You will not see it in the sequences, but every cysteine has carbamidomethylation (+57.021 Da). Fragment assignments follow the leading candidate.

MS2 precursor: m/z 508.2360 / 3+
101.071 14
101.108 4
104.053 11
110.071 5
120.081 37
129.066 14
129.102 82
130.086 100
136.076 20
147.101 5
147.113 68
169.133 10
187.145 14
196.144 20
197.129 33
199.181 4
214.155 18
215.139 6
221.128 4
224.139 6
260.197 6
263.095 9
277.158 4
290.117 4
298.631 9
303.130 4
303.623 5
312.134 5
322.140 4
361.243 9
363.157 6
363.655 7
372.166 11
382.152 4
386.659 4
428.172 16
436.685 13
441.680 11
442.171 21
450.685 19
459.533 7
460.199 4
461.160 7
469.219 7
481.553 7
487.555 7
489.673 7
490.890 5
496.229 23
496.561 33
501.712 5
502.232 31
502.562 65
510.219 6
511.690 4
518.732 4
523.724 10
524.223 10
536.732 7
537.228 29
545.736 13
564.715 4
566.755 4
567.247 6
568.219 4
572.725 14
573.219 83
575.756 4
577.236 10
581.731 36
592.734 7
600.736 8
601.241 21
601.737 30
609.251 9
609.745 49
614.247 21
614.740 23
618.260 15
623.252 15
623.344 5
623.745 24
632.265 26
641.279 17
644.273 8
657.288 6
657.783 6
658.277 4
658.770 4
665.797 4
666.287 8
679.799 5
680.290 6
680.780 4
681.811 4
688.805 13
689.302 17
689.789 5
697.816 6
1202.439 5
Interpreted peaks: 147.113 y1 +K; 260.197 y2 +I; 361.243 y3 +T; 623.344 y5 +FD; 518.732 y8²⁺ +VFE[Cation:Ca]; 575.756 y9²⁺ +N; 641.279 y10²⁺ +M; 697.816 y11²⁺ +I; 129.102 y1-H2O; 130.086 y1-NH3; 386.659 y6-H2O²⁺; 460.199 y7-H2O²⁺; 510.219 y8-NH3²⁺; 566.755 y9-H2O²⁺; 567.247 y9-NH3²⁺; 632.265 y10-H2O²⁺; 688.805 y11-H2O²⁺; 689.302 y11-NH3²⁺; 224.139 b2-H2O; 469.219 b4-H2O; 101.071 a1; 214.155 a2; 502.232 parent-H2O³⁺; 502.562 parent-NH3³⁺; 101.108 imm. K; 104.053 imm. M; 120.081 imm. F
Peptide call: QIMNVFEFDTIK and a calcium ion in place of two protons (+37.947 Da), position not fixed by the fragments [90%]
Observed mass: 1521.686 Da

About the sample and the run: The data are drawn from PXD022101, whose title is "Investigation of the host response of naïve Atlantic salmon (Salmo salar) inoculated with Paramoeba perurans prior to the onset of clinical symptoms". The specimen is from Salmo salar. Recorded for this sample: material: blood serum. The peptides come from proteins digested with trypsin. Instrument = Q Exactive; fragmentation = HCD.